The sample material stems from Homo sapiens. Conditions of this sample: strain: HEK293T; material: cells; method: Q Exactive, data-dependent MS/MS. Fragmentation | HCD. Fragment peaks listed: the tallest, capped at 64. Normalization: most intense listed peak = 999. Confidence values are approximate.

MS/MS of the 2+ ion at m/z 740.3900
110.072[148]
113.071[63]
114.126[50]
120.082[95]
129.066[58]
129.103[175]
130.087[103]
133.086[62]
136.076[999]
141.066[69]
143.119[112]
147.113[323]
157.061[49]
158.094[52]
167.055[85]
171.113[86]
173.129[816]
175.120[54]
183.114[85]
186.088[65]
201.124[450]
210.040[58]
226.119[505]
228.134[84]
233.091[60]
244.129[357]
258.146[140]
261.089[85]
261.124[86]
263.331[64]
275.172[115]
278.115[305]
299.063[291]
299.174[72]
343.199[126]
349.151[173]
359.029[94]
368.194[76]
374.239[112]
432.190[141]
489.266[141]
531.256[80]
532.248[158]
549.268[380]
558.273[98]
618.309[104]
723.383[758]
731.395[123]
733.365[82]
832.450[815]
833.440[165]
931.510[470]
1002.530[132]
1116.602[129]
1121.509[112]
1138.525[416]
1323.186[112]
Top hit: SLYNAVTIEDVQK
Probability correct: 0.99
Modifications: none
Elemental formula: C65H106N16O23
Calculated monoisotopic mass: 1478.7617 Da
Mass error: +2.5 ppm
Matched intensity: 59%
Bond coverage: 10 of 12
Protein match: Phosphoserine aminotransferase (PSAT1, Q9Y617)
Protein positions: 344-356
Measured neutral mass: 1478.765 Da
Peak labels: y1-H2O at 129.103 | y1-NH3 at 130.087 | immonium Y at 136.076 | internal AV-CO at 143.119 | y1 at 147.113 | internal NA-CO at 158.094 | internal AV at 171.113 | a2 at 173.129 | b2-H2O at 183.114 | internal NA at 186.088 | b2 at 201.124 | internal VQ at 228.134 | y2-NH3 at 258.146 | y2 at 275.172 | internal YN at 278.115 | internal YNA at 349.151 | y3 at 374.239 | y4 at 489.266 | b5-H2O at 531.256 | b5-NH3 at 532.248 | b5 at 549.268 | y5 at 618.309 | y6 at 731.395 | y7 at 832.450 | y8 at 931.510 | y10 at 1116.602